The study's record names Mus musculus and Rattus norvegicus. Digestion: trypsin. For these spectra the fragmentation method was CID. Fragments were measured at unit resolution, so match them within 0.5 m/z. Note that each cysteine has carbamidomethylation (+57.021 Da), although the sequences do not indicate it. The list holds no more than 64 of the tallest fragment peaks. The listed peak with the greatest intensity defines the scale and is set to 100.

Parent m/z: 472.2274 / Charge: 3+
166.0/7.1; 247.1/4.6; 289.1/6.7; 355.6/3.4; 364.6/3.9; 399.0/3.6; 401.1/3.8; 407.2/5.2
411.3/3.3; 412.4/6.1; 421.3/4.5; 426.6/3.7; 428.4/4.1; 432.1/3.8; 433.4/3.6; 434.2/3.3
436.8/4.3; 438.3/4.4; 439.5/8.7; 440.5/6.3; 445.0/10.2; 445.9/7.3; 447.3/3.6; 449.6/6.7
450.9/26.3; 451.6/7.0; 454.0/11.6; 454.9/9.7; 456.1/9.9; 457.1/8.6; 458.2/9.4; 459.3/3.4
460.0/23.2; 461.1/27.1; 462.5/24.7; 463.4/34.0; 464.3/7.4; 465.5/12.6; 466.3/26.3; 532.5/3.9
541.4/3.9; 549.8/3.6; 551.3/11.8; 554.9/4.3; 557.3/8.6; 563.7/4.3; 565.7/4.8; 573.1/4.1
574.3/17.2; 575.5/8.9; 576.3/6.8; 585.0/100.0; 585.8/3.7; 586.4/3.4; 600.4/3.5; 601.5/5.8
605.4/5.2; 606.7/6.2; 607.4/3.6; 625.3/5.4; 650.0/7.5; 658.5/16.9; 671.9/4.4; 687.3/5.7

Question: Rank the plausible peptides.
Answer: VM(ox)SQEHLLGDGGR
Assignment confidence: secure
Next best: -

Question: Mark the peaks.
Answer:
b(2) 247.1
y(3) 289.1
y(12)+++ 439.5
y(5) 461.1
prec-H2O+++ 466.3
y(6)-NH3 557.3
y(6) 574.3
y(11)++ 585.0
y(12)++ 658.5

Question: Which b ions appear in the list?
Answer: b2.

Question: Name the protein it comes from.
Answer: Shisa family member 7 (Shisa7, D3ZPJ0, Rattus norvegicus), residues 403 to 415.

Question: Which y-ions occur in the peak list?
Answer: y3, y5, y6, y11 and y12.